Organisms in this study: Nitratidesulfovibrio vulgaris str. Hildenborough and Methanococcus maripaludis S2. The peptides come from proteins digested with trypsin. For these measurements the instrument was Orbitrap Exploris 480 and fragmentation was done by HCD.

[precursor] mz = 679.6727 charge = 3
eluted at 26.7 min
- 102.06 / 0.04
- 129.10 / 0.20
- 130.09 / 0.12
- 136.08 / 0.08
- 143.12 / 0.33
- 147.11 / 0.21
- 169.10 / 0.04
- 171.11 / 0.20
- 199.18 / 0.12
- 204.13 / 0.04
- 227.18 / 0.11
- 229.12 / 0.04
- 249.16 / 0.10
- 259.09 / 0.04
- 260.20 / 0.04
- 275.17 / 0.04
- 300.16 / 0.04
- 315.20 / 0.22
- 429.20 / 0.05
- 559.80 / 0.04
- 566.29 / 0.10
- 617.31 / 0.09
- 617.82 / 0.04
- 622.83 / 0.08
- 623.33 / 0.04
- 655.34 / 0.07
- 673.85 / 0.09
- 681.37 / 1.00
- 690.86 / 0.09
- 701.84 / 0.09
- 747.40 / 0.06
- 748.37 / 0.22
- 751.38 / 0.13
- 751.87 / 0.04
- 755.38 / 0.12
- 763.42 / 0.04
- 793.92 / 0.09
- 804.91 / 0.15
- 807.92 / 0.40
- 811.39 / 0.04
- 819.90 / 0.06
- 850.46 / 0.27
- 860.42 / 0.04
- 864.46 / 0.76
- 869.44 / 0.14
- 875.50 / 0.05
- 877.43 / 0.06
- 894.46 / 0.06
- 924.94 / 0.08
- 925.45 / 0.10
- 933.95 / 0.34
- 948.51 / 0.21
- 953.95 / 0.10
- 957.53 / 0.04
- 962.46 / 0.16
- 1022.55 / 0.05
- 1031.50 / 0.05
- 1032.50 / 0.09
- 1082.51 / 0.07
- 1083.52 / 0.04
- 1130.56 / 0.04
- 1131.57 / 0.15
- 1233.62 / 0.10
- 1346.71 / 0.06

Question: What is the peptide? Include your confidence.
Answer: IGNNEYIDNEKMNELIK
Confidence in the match: 99%

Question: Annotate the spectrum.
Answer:
  147.11 y1
  260.20 y2
  747.40 y6
  875.50 y7
  559.80 y9^2
  1233.62 y10
  617.31 y10^2
  1346.71 y11
  673.85 y11^2
  755.38 y12^2
  819.90 y13^2
  933.95 y15^2
  962.46 y16^2
  171.11 b2
  129.10 y1-H2O
  130.09 y1-NH3
  811.39 y13-NH3^2
  924.94 y15-H2O^2
  925.45 y15-NH3^2
  953.95 y16-NH3^2
  143.12 a2
  102.06 Imm-E
  136.08 Imm-Y
Probably co-isolated: AVEEIDASAEKMMEISRK, 3+, precursor 679.67. Ions: b3 300.16, b4 429.20, y6 763.42, y8 1022.55